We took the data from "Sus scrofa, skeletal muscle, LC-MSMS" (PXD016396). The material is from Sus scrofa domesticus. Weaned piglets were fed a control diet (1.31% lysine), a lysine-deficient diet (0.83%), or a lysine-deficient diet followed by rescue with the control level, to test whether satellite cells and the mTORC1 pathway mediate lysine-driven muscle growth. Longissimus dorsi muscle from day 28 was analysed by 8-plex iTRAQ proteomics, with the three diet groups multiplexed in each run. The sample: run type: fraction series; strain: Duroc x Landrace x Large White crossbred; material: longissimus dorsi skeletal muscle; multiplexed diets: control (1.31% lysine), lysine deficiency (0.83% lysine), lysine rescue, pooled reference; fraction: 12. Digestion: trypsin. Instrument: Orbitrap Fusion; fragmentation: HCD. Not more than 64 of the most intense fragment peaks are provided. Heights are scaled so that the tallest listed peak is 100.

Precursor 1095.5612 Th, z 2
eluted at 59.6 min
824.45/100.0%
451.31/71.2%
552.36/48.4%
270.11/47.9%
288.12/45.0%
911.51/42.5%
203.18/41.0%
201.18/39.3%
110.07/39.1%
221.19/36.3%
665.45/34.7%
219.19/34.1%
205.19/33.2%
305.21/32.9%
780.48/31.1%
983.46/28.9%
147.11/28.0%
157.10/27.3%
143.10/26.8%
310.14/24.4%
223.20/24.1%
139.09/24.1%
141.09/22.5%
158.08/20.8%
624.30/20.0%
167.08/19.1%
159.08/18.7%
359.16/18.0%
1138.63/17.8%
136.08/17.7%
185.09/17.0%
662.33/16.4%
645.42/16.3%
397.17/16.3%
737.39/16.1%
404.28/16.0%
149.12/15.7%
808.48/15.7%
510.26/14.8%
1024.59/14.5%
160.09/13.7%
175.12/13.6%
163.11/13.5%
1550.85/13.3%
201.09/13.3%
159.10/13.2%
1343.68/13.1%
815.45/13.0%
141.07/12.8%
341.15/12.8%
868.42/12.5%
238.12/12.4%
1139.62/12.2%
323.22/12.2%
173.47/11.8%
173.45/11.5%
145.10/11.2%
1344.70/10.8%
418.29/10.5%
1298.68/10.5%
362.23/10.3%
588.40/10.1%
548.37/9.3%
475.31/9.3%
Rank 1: ASEAPSPPDSLNIMDITK(+304.21)
Confidence: secure
Theoretical neutral mass: 2189.1193 Da
Error: -5.2 ppm
Share of listed intensity explained: 41%
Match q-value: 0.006
Measured neutral mass: 2189.108 Da
Interpreted peaks: 141.07 -> b2-H2O | 159.08 -> b2 | 270.11 -> b3-H2O | 288.12 -> b3 | 310.14 -> PPD internal | 341.15 -> b4-H2O | 359.16 -> b4 | 397.17 -> SPPD internal | 451.31 -> y1 | 510.26 -> PPDSL internal | 552.36 -> y2 | 665.45 -> y3 | 780.48 -> y4 | 815.45 -> y12-H2O++ | 824.45 -> y12++ | 911.51 -> y5 | 1024.59 -> y6 | 1138.63 -> y7 | 1550.85 -> y11